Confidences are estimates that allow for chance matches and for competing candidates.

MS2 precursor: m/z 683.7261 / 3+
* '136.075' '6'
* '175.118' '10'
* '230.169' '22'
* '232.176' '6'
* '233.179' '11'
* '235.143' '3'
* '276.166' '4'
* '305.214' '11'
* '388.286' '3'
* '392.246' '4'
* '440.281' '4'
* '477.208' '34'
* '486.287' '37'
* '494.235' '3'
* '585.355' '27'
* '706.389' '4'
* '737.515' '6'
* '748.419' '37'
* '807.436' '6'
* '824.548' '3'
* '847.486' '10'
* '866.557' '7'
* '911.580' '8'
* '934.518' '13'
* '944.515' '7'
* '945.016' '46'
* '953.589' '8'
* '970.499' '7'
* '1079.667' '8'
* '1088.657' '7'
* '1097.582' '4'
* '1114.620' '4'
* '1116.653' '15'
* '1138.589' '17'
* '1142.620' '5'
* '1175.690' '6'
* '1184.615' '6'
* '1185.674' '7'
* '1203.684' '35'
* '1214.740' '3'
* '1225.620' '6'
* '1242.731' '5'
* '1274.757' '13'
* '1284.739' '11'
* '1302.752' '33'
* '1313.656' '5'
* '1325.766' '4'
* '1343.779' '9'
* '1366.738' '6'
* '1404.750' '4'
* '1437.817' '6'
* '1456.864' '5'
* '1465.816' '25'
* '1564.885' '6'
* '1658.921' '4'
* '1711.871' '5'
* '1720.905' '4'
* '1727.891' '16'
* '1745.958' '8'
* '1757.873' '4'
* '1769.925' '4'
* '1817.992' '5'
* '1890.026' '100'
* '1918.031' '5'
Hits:
1. (+304.21)-SK(+304.21)SPAYTLVW(+31.99)TR (0.90)
Mods: a TMTpro tag on the N-terminus, a TMTpro tag on K2 and dioxidation on W10
Theoretical neutral mass: 2048.1552 Da
Source protein: Basement membrane-specific heparan sulfate proteoglycan core protein (Hspg2, Q05793)
Residues: 1796-1807
Precursor neutral mass: 2048.156 Da
Order not shown by the fragments: P4-A5
Peaks accounted for: 175.118 -> y1+; 276.166 -> y2+; 494.235 -> y3+; 706.389 -> y5+; 807.436 -> y6+; 970.499 -> y7+; 1138.589 -> y9+; 1225.620 -> y10+; 392.246 -> b1+; 824.548 -> b2+; 911.580 -> b3+; 1079.667 -> b5+; 1242.731 -> b6+; 1343.779 -> b7+; 1456.864 -> b8+; 477.208 -> y3-NH3+; 1325.766 -> b7-H2O+; 1214.740 -> a6+; 136.075 -> immonium Y; 305.214 -> cleaved tag

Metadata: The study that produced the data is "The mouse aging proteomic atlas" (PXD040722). Taxon: Mus musculus. Recorded for this sample: strain: C57BL/6J; genotype: wild type; mixed in run: ages 6, 15, 24 and 30 months. The peptides result from digestion with trypsin. Mass spectrometer: Orbitrap Fusion Lumos.